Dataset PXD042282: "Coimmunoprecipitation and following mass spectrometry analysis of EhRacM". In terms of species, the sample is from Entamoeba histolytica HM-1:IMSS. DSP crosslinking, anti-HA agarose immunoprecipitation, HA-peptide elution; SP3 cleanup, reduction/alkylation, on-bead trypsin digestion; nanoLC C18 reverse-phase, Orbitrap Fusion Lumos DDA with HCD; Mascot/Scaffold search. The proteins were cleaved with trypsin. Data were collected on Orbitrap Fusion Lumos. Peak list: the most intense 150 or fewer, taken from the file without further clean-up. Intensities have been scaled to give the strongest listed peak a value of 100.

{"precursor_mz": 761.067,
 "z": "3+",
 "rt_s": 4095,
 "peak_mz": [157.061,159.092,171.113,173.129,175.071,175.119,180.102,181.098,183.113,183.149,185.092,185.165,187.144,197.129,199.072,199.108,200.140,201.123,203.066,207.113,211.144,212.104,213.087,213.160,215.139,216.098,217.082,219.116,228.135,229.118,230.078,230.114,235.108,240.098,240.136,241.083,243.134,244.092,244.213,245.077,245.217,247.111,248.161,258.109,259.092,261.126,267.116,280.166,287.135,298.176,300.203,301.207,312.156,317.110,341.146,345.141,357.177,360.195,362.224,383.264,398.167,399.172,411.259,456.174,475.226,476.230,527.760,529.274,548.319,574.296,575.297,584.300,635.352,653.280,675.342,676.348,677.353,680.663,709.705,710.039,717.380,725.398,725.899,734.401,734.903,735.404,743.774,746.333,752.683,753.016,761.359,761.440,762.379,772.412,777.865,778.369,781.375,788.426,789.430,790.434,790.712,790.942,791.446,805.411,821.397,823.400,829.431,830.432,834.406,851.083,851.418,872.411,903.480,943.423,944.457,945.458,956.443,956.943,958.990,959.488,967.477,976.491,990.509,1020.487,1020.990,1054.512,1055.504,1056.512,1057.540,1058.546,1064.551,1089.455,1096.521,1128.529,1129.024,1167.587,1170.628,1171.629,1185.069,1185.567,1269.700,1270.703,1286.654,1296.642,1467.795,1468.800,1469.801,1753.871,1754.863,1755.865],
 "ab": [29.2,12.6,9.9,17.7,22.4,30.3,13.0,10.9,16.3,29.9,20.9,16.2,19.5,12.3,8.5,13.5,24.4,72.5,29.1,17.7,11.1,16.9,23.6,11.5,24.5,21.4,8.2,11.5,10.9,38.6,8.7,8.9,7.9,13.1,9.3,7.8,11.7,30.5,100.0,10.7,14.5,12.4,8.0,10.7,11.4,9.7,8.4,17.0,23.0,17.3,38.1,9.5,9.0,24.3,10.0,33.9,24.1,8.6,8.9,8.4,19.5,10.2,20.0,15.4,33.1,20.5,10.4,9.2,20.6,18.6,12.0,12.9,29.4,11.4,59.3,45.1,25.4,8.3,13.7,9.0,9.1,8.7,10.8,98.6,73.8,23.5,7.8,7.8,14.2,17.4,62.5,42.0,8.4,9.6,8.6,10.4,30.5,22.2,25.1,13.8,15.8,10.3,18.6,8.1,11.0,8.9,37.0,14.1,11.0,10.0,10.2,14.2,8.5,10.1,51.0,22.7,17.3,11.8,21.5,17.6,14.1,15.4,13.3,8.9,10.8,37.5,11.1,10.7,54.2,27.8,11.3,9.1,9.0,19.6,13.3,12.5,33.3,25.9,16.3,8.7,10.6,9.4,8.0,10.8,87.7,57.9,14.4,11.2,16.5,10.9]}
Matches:
1. VEQTNEIPTVIIN(+0.98)GHSPLYR, 99%
PTMs: deamidation on N13
Intensity explained: 34%
From protein: Uncharacterized protein (EHI_011550, C4M9J1)
Position in protein: 552-571
Peak labels:
- 175.119: y1
- 201.123: a2
- 229.118: b2
- 280.166: int. PTV-H2O
- 298.176: int. PTV
- 345.141: int. TNE
- 357.177: b3
- 411.259: int. IPTV
- 529.274: y9^2
- 548.319: y4
- 635.352: y5
- 725.398: y13-H2O^2
- 725.899: y13-H2O^2 iso1
- 734.401: y13^2
- 734.903: y13^2 iso1
- 735.404: y13^2 iso2
- 772.412: y6
- 829.431: y7
- 830.432: y7 iso1
- 903.480: y16-H2O^2
- 944.457: y8
- 945.458: y8 iso1
- 1057.540: y9
- 1058.546: y9 iso1
- 1170.628: y10
- 1171.629: y10 iso1
- 1269.700: y11
- 1270.703: y11 iso1
- 1467.795: y13
- 1468.800: y13 iso1
- 1469.801: y13 iso2